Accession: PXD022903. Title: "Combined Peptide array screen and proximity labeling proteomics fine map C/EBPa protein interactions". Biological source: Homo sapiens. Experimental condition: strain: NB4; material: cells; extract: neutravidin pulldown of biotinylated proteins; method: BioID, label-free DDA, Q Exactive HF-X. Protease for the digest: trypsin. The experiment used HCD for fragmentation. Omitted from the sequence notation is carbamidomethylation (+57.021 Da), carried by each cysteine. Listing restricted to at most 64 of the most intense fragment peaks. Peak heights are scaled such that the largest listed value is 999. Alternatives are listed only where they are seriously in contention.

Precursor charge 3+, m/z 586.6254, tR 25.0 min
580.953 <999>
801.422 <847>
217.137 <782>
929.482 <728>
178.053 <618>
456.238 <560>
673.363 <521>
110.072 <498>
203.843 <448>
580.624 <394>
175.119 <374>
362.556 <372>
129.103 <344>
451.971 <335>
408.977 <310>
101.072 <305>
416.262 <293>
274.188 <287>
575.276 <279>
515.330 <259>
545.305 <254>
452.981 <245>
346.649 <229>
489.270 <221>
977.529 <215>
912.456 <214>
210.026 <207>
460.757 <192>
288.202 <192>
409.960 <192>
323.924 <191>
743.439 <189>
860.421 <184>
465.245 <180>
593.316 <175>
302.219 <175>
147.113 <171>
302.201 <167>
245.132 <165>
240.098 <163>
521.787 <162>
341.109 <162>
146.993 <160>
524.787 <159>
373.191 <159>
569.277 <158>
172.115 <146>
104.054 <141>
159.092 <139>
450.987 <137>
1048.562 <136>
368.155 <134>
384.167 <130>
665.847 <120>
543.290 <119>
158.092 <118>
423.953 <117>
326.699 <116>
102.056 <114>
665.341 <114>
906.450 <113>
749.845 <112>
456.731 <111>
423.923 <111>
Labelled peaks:
101.07: a1
110.07: Imm-H
158.09: a2
159.09: Imm-W
175.12: y1
288.20: y2
326.70: y5 2+
346.65: b7-H2O 2+
416.26: y3
460.76: y8 2+
489.27: y9 2+
515.33: y4
524.79: y10 2+
580.62: p-H2O 3+
580.95: p-NH3 3+
593.32: y11 2+
665.34: y13 2+
665.85: y13 2+ iso1
977.53: y9
1048.56: y10
Best hit: QGGWGSHAGPGNHVQLR
Confidence: very high, 99%
Molecular formula: C75H112N28O22; Matched intensity: 32%; Bond coverage: 10 of 16; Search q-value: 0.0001; Source protein: Transcriptional-regulating factor 1 (TRERF1, Q96PN7); Position in protein: 82-98; Neutral mass: 1756.854 Da; Order taken from the database: Q1-W4, G5-S6, P10-N12